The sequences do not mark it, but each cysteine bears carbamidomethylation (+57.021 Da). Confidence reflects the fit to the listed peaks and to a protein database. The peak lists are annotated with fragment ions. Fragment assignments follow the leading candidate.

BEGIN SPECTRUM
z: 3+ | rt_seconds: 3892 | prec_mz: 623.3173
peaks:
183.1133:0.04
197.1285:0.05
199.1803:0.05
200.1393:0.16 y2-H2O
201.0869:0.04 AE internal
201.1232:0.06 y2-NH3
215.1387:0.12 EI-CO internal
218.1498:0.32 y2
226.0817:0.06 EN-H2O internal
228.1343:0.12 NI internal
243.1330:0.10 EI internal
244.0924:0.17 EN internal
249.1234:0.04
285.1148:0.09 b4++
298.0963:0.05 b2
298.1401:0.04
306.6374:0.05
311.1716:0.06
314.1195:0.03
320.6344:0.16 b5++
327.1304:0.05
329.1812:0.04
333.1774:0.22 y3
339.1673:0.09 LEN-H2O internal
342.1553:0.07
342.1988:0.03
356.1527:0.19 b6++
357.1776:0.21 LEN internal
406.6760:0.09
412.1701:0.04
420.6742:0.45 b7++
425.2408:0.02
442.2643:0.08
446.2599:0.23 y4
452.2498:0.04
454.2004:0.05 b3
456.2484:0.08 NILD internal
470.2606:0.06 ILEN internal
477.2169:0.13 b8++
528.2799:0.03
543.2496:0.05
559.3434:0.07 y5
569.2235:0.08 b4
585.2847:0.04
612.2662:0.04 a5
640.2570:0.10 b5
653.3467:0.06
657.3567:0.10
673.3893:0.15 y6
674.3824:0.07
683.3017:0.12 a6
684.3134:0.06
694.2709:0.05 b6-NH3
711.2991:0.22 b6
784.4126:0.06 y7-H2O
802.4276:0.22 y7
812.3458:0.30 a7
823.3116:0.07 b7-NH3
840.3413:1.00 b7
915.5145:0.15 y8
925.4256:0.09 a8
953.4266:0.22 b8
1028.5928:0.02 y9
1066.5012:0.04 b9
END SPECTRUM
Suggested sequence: CHRDAAEILENILDAK
Certainty: 99%
Molecular formula: C78H130N24O27S | Share of listed intensity explained: 83% | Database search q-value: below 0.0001 | Protein match: Soluble NSF attachment protein, SNAP family protein (LMXM_02_0310, E9AJJ4) | Location: 376-391 | Organism: Leishmania mexicana | Observed mass: 1866.930 Da | Order taken from the database: C1-H2, A15-K16

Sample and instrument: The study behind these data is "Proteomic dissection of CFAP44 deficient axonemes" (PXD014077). The origin of the sample is Leishmania mexicana MHOM/GT/2001/U1103. Digestion: trypsin. The fragmentation method was HCD, and the measurements were made on Q Exactive.